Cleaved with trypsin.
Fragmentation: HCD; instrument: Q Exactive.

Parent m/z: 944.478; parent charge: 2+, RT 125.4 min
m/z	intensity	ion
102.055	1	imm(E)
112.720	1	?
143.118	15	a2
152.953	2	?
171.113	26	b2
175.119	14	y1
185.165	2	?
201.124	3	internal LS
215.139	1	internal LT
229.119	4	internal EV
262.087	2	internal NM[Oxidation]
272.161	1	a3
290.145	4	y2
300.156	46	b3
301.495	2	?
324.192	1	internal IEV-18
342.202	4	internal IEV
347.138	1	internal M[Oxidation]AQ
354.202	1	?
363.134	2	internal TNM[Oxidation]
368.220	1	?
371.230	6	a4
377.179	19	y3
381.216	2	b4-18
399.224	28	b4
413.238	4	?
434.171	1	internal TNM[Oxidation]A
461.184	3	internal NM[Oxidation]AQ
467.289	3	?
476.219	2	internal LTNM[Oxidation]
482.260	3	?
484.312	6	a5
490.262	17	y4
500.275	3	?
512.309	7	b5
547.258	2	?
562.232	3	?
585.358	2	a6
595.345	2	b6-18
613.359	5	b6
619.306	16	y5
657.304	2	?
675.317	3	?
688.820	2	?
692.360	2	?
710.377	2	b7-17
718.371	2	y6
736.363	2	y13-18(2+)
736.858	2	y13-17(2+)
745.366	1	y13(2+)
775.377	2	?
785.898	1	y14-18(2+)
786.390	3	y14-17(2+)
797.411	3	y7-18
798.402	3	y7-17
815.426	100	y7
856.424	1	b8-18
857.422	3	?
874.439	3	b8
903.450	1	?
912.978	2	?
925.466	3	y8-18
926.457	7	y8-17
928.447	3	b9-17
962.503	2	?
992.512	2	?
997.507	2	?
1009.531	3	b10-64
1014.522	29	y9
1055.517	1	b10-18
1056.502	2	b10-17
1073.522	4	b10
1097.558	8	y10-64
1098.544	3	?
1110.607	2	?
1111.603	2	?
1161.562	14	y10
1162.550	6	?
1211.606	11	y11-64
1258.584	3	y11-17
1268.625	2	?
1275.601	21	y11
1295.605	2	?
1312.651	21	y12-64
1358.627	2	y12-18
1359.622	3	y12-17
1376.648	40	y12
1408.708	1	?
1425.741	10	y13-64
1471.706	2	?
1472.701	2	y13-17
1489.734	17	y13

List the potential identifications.
GIEVLTNM[Oxidation]AQPVELSDR
Estimated confidence: 99%
Not ruled out: nothing close

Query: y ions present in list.
y1, y2, y3, y4, y5, y6, y7, y9, y10, y11, y12 and y13.

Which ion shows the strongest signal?
m/z: 815.426 | Ion: y7 | Description: the last 7 residues (PVELSDR), charge 1+

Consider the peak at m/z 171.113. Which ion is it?
That's b2 at m/z 171.113, in other words the first 2 residues (GI), charge 1+.

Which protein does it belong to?
T-complex protein 1 subunit delta (CCT4, A0A8V0Z812, Gallus gallus), residues 141 to 157 (not unique: other genes encoding it, 2).